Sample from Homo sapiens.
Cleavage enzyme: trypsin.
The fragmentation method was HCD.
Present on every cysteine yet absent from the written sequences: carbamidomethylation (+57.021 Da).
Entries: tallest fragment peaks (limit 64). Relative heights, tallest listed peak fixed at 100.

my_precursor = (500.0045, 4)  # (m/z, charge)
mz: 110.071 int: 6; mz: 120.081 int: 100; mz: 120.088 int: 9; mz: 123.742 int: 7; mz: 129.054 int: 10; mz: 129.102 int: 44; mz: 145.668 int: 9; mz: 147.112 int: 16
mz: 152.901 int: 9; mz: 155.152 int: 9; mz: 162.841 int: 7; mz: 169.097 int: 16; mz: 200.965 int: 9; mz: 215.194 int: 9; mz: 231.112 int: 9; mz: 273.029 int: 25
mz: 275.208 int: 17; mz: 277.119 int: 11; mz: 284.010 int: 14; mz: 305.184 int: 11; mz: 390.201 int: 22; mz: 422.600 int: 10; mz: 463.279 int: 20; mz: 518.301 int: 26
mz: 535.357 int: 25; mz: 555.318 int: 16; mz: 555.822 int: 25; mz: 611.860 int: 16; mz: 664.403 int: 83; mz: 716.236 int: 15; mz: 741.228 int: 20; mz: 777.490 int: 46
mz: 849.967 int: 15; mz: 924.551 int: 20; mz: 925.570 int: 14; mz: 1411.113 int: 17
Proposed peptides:
1. NDYHMNLGQFLEFLKK | firm, 99%
PTMs: none | Calculated mass: 1995.9877 Da | Precursor error: +0.6 ppm | Protein match: RWD domain-containing protein 2A (RWDD2A, Q9UIY3) | Taxon: Homo sapiens | Observed mass: 1995.989 Da
Peak identities:
mz: 110.071 int: 6 id: immonium H; mz: 120.081 int: 100 id: immonium F; mz: 120.088 int: 9 id: none; mz: 123.742 int: 7 id: none; mz: 129.054 int: 10 id: none; mz: 129.102 int: 44 id: y1-18; mz: 145.668 int: 9 id: none; mz: 147.112 int: 16 id: y1
mz: 152.901 int: 9 id: none; mz: 155.152 int: 9 id: none; mz: 162.841 int: 7 id: none; mz: 169.097 int: 16 id: none; mz: 200.965 int: 9 id: none; mz: 215.194 int: 9 id: none; mz: 231.112 int: 9 id: none; mz: 273.029 int: 25 id: none
mz: 275.208 int: 17 id: y2; mz: 277.119 int: 11 id: EF internal; mz: 284.010 int: 14 id: none; mz: 305.184 int: 11 id: none; mz: 390.201 int: 22 id: FLE internal; mz: 422.600 int: 10 id: none; mz: 463.279 int: 20 id: none; mz: 518.301 int: 26 id: y8-17^2+
mz: 535.357 int: 25 id: y4; mz: 555.318 int: 16 id: y9^2+; mz: 555.822 int: 25 id: none; mz: 611.860 int: 16 id: y10^2+; mz: 664.403 int: 83 id: y5; mz: 716.236 int: 15 id: none; mz: 741.228 int: 20 id: none; mz: 777.490 int: 46 id: y6
mz: 849.967 int: 15 id: none; mz: 924.551 int: 20 id: y7; mz: 925.570 int: 14 id: none; mz: 1411.113 int: 17 id: none